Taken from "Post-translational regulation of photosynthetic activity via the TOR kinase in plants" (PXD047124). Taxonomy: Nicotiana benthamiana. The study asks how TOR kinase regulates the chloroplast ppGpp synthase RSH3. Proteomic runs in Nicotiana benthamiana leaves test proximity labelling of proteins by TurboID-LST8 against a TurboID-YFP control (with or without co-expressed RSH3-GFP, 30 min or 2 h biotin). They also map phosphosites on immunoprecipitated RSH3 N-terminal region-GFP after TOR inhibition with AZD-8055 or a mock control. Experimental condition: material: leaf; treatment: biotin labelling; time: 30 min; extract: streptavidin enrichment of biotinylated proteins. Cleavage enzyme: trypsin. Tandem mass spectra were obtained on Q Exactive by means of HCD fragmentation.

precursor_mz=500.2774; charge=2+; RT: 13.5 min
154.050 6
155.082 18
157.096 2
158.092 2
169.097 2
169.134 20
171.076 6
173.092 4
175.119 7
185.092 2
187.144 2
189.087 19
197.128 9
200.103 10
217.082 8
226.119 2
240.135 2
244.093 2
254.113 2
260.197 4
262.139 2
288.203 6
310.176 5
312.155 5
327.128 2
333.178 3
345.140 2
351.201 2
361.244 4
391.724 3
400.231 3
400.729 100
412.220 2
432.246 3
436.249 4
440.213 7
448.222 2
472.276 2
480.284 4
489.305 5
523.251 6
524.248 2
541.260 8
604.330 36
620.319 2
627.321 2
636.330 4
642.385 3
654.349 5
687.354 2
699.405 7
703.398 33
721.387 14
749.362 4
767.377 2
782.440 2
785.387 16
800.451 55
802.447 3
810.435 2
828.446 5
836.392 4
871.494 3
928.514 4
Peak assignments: y2 at 260.197, y3 at 361.244, y4 at 489.305, y5 at 604.330, y6 at 703.398, y7 at 800.451, y7++ at 400.729, y8 at 871.494, y8++ at 436.249, y9 at 928.514, b3 at 200.103, y4-NH3 at 472.276, y7-H2O at 782.440, y7-H2O++ at 391.724, AP internal at 169.097, PV-CO internal at 169.134, PV internal at 197.128, GAP internal at 226.119, DQ internal at 244.093, PVD internal at 312.155, DQT-H2O internal at 327.128, DQT internal at 345.140, PVDQ internal at 440.213, PVDQT internal at 541.260, PVDQTI internal at 654.349
Top hit: AGAPVDQTIK
Probability: 99%
Modified residues: none; Elemental formula: C43H74N12O15; Calculated mass: 998.5397 Da; Error: +0.6 ppm; Intensity explained: 64%; Cleavages seen: 8 of 9; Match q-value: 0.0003